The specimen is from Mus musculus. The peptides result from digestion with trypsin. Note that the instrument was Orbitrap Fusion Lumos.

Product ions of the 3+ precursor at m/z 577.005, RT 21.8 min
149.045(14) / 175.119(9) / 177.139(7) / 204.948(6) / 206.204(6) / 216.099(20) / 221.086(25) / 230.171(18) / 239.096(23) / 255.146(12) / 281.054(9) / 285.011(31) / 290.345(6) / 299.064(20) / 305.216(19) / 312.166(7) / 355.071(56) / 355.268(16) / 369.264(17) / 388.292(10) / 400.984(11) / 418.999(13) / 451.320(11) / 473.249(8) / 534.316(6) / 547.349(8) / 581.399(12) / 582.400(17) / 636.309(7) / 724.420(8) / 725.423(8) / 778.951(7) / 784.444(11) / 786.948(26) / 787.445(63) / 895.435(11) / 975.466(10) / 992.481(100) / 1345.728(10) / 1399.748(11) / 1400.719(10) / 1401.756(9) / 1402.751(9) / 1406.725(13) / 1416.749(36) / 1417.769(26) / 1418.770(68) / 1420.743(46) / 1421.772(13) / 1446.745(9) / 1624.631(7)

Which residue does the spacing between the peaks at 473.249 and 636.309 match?
The spacing of 163.060 matches tyrosine (Y), whose residue mass is 163.063.

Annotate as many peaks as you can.
  175.119 y1
  255.146 y2-NH3
  305.216 cleaved tag
  312.166 y3-NH3
  369.264 b1^2+
  473.249 y5
  547.349 b5^2+
  636.309 y6
  895.435 y9
  975.466 y10-NH3
  992.481 y10

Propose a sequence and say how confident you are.
(tmtpro)-K(tmtpro)PSATYGSGPR, 0.99